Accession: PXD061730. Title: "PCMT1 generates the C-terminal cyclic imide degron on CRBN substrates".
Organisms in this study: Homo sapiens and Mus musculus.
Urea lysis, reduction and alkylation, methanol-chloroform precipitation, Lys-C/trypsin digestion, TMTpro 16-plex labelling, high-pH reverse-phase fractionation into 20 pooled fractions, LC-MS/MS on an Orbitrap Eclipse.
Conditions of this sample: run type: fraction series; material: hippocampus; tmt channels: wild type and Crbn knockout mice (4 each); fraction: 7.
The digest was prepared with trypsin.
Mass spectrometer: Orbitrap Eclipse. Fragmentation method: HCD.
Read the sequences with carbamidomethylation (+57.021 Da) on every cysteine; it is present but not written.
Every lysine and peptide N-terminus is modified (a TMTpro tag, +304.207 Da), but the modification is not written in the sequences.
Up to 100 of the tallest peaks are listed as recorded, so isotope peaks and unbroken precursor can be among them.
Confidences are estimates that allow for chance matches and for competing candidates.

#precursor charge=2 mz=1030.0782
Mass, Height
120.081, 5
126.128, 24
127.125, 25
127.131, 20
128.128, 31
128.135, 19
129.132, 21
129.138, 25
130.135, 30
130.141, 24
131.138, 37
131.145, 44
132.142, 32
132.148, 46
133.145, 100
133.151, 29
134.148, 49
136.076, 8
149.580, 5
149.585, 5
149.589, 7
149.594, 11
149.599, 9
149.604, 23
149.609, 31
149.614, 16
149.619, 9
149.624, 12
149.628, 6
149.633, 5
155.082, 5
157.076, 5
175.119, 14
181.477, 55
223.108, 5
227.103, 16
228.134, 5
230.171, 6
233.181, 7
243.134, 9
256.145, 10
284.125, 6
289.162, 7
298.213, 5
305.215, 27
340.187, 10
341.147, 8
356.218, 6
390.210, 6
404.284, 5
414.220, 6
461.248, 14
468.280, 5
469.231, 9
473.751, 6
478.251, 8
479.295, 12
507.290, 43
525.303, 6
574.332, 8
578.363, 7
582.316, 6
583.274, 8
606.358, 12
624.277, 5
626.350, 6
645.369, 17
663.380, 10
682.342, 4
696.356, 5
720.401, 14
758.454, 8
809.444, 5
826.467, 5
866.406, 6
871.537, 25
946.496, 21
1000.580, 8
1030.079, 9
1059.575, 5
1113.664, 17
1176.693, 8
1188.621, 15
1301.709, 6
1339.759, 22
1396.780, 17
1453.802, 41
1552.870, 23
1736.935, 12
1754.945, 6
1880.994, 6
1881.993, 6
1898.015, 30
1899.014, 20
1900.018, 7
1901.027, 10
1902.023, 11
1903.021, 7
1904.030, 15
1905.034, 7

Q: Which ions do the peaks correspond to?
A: 126.128 = reporter ion, 127.125 = reporter ion, 127.131 = reporter ion, 128.128 = reporter ion, 128.135 = reporter ion, 129.132 = reporter ion, 129.138 = reporter ion, 130.135 = reporter ion, 130.141 = reporter ion, 131.138 = reporter ion, 131.145 = reporter ion, 132.142 = reporter ion, 132.148 = reporter ion, 133.145 = reporter ion, 133.151 = reporter ion, 134.148 = reporter ion, 175.119 = y1, 284.125 = internal GPE, 289.162 = y3, 298.213 = internal LIA, 305.215 = whole tag, 340.187 = internal PEI, 341.147 = internal GGPE, 356.218 = internal IEL, 390.210 = y4, 461.248 = y5, 469.231 = internal PEIE, 479.295 = a1, 507.290 = b1, 574.332 = y6, 578.363 = a2, 582.316 = internal PEIEL, 606.358 = b2, 645.369 = y7, 663.380 = b3, 720.401 = b4, 758.454 = y8, 871.537 = y9, 946.496 = b6, 1000.580 = y10, 1030.079 = precursor^2+, 1059.575 = b7, 1113.664 = y11, 1188.621 = b8, 1301.709 = b9, 1339.759 = y13, 1396.780 = y14, 1453.802 = y15, 1552.870 = y16

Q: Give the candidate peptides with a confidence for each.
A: W(ox)VGGPEIELIAIATGGR
Assignment confidence: fairly high, 90%

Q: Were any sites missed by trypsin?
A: No, none.

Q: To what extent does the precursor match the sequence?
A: By calculation the m/z is 1030.0790, which means an error of -0.8 ppm.

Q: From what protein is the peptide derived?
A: T-complex protein 1 subunit epsilon (CCT5, P48643, Homo sapiens), residues 324 to 340 (other genes whose proteins hold it: 1).